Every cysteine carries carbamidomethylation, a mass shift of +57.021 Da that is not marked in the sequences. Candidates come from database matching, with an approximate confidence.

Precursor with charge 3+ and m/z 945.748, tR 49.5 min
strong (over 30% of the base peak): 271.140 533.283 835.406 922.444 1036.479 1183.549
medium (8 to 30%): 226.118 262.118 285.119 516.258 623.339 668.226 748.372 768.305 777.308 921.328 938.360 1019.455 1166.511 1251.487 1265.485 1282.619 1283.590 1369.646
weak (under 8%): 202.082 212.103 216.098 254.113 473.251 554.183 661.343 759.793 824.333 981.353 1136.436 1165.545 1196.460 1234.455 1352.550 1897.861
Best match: NGVNGDEHDPTDTNSVFNSSSQPGGFR
ID confidence: 0.99
Not ruled out: none in contention
Formula: C116H171N37O47
Matched intensity: 87%
Bond coverage: 12 of 26
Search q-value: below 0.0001
Protein: PDZ and LIM domain protein Zasp (DPMN_030917, A0A9D4RIS3)
Species: Dreissena polymorpha
Measured neutral mass: 2834.222 Da
Annotated peaks: 202.082 = NS internal | 212.103 = PGG internal | 216.098 = TN internal | 226.118 = QP internal | 254.113 = b3-NH3 | 262.118 = FN internal | 271.140 = b3 | 516.258 = y5-NH3 | 533.283 = y5 | 661.343 = y6 | 748.372 = y7 | 768.305 = b15-H2O^2 | 777.308 = b15^2 | 835.406 = y8 | 921.328 = b9-NH3 | 922.444 = y9 | 938.360 = b9 | 1019.455 = y10-NH3 | 1036.479 = y10 | 1165.545 = y11-H2O | 1166.511 = y11-NH3 | 1183.549 = y11 | 1234.455 = b12-NH3 | 1251.487 = b12 | 1282.619 = y12 | 1369.646 = y13 | 1897.861 = y18

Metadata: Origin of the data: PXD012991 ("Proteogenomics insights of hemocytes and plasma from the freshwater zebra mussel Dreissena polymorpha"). The material is from Dreissena polymorpha. The digestion used trypsin. Data were collected on Q Exactive.